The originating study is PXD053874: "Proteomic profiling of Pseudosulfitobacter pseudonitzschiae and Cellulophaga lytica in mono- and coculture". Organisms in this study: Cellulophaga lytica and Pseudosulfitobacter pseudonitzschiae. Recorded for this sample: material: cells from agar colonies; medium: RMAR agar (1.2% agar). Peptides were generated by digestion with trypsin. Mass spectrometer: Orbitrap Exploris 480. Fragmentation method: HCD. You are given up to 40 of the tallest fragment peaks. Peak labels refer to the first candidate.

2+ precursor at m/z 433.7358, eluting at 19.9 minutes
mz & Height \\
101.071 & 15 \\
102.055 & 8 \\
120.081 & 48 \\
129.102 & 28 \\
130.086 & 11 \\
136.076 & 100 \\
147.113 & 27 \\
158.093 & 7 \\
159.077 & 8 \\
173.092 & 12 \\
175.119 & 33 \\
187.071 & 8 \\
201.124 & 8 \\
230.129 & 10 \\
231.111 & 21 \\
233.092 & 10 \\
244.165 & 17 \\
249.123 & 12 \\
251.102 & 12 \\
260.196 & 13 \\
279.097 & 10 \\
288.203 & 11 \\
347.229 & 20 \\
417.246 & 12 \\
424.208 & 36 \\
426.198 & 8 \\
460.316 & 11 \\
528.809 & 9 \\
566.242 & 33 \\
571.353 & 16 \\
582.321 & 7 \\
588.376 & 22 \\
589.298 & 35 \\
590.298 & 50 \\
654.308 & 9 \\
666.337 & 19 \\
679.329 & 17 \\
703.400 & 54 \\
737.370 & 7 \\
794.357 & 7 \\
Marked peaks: 101.071 is imm. Q, 129.102 is y1-H2O, 130.086 is y1-NH3, 136.076 is imm. Y, 147.113 is y1, 251.102 is a2, 260.196 is y2, 279.097 is b2, 347.229 is y3, 460.316 is y4, 571.353 is y5-NH3, 588.376 is y5, 703.400 is y6
What it could be:
#1 YDQISLK, 99%
Modifications: none; Molecular formula: C39H63N9O13; Calculated mass: 865.4545 Da; Explained intensity: 42%; Bonds covered: 6 of 6; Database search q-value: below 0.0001; Stretches of unproven order: none